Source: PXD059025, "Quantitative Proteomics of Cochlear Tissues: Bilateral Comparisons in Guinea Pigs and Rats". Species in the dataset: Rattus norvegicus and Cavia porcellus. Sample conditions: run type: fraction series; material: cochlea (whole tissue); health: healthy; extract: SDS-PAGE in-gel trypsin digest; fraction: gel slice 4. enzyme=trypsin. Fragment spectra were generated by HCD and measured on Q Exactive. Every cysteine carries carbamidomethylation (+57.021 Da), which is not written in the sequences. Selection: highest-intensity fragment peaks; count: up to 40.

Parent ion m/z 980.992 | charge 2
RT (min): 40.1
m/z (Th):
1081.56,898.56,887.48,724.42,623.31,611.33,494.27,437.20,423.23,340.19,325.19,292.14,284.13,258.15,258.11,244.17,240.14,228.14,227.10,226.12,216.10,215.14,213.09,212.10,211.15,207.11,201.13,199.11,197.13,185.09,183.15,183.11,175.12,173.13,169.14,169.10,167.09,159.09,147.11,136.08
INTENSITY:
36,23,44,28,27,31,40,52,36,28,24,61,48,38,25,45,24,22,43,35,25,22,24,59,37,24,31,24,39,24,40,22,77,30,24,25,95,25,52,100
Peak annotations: none
Interpretation: unknown